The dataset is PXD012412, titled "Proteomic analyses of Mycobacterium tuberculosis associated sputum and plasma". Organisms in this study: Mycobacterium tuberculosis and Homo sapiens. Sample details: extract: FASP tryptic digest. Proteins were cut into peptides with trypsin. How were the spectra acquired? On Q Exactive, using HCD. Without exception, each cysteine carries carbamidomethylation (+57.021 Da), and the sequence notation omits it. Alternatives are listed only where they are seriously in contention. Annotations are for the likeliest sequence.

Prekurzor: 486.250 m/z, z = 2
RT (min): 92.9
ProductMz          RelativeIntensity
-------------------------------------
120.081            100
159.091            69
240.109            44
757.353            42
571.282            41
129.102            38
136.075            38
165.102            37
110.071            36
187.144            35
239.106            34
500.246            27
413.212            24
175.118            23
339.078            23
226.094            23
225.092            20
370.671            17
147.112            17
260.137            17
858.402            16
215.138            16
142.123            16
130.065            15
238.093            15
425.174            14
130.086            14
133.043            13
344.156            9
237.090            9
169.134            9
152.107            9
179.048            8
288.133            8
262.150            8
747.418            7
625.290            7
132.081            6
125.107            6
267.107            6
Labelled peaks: 110.071 [H immonium], 129.102 [y1-H2O], 130.086 [y1-NH3], 147.112 [y1], 159.091 [W immonium], 187.144 [a2], 215.138 [b2], 370.671 [y6-NH3++], 413.212 [y3], 425.174 [int. ASHE], 500.246 [y4], 571.282 [y5], 757.353 [y6], 858.402 [y7]
Leading candidate: LTWASHEK - confident, 99%
Mods: none
Theoretical neutral mass: 970.4872 Da
Protein match: Protein S100-A9 (S100A9, P06702)
Protein positions: 86-93
Protein's organism: Homo sapiens
Precursor neutral mass: 970.485 Da